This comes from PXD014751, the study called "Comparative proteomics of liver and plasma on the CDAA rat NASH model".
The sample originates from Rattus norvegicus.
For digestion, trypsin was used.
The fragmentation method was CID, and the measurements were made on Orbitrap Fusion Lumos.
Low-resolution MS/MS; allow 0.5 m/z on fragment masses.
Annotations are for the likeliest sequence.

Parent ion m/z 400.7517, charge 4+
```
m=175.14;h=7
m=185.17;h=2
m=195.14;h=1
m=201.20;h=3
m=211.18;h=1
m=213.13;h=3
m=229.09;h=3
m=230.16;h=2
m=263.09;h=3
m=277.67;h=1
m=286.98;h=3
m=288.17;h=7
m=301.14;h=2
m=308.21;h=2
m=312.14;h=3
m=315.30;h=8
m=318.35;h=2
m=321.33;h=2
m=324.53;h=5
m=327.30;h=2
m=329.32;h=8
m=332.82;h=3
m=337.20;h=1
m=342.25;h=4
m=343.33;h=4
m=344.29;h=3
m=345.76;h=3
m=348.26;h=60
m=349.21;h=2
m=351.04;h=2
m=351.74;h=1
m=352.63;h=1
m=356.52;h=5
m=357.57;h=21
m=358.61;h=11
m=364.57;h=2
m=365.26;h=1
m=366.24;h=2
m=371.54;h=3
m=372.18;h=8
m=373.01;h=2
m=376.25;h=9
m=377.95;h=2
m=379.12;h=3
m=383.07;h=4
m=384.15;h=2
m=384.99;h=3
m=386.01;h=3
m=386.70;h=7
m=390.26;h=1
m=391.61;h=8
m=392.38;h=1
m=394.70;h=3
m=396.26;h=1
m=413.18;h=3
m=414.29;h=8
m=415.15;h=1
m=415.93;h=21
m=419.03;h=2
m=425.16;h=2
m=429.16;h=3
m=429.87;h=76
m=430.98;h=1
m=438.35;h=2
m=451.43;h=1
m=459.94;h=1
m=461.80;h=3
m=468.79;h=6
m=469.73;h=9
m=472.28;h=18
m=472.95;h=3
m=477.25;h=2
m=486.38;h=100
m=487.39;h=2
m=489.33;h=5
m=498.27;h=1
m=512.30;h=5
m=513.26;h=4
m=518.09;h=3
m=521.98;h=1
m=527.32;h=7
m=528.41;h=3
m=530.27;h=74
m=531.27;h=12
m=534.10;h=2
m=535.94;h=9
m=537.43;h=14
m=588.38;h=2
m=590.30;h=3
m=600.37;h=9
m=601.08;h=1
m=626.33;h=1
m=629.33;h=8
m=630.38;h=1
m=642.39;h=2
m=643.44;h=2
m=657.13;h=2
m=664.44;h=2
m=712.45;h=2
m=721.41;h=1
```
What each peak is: 175.14 is y(1) +R, 288.17 is y(2) +L, 530.27 is y(4) +EL, 629.33 is y(5) +V, 468.79 is y(8)²⁺ +GHI, 537.43 is y(9)²⁺ +H, 301.14 is b(1) +(+229.16)-A, 414.29 is b(2) +L, 527.32 is b(3) +L, 429.87 is b(6)²⁺ +HGH, 486.38 is b(7)²⁺ +I, 535.94 is b(8)²⁺ +V, 357.57 is b(8)³⁺, 600.37 is b(9)²⁺ +E, 512.30 is y(4)-H2O, 415.15 is b(2) M+1, 528.41 is b(3) M+1, 531.27 is y(4) M+1, 630.38 is y(5) M+1
Proposed peptides:
1) (+229.16)-ALLHGHIVELLR (prob. 0.99)
Theoretical neutral mass: 1598.9823 Da
Precursor mass error: -2.9 ppm
Intensity explained: 53%
Species: Rattus norvegicus
Precursor neutral mass: 1598.978 Da